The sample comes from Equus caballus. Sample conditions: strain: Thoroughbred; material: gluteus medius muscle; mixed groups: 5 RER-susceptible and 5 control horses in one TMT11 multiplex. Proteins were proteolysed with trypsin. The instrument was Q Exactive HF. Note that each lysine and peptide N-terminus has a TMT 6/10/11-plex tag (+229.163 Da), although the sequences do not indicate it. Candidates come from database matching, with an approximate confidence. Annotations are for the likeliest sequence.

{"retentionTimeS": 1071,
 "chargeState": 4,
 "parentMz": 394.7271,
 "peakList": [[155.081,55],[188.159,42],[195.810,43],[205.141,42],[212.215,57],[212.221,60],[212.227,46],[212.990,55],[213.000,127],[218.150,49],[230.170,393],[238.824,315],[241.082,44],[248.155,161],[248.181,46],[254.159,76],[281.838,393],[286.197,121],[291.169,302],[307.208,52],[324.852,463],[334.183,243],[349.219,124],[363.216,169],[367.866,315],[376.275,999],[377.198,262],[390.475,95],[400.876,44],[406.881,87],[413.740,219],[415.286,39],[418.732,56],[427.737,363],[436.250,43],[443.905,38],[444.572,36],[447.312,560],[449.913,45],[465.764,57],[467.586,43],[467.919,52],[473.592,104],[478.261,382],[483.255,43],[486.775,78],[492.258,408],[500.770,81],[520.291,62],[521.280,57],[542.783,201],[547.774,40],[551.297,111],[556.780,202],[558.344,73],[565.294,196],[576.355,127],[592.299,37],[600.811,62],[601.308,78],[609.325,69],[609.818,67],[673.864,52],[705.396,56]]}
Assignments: b3 3+ 205.141 | tag ion 230.170 | b4 3+ 248.155 | b5 3+ 291.169 | b3 2+ 307.208 | b6 3+ 334.183 | b4-NH3 2+ 363.216 | y1 376.275 | b7 3+ 377.198 | b8 3+ 400.876 | b5-NH3 2+ 427.737 | b5 2+ 436.250 | y2 447.312 | b6-NH3 2+ 492.258 | b6 2+ 500.770 | b7-NH3 2+ 556.780 | y3-H2O 558.344 | b7 2+ 565.294 | y3 576.355 | b8-NH3 2+ 592.299 | b8 2+ 600.811 | b8 2+ isotope 601.308 | y4 705.396
What it could be:
1. ARREEEEAK, 0.99
Mods: only the fixed ones
Formula: C60[13C]8H116N18[15N]2O22
Calculated monoisotopic mass: 1574.8782 Da
Backbone bonds with an ion: 6 of 8
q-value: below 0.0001
Order not shown by the fragments: A1-R3